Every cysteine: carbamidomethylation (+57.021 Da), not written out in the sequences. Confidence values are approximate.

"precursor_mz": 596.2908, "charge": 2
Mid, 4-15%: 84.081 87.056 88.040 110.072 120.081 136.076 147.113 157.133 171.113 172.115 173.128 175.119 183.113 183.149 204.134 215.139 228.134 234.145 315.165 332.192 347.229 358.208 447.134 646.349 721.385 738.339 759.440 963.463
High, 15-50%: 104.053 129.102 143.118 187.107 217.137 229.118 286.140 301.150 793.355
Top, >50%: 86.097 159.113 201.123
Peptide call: DLGITDS[Formyl]DISK
Confidence: 0.55
Also possible: DLGIT[Formyl]DSDISK, probability 0.35
These differ only in where the modification sits.
Labelled peaks (first sequence):
m/z 201.123: a2
m/z 86.097: immonium L/I
m/z 229.118: b2
m/z 286.140: b3
m/z 793.355: y7
m/z 143.118: LG-CO internal
m/z 129.102: y1-H2O
m/z 147.113: y1
m/z 963.463: y9
m/z 234.145: y2
m/z 447.134: TDS[Formyl]D internal
m/z 84.081: immonium K-NH3
m/z 171.113: LG internal
m/z 215.139: IT internal
m/z 347.229: y3
m/z 88.040: a1

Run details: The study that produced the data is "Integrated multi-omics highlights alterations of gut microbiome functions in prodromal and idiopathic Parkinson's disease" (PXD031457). Experimental condition: organism: human gut metagenome; material: feces. Proteolytic enzyme: trypsin. These spectra were measured on Q Exactive HF.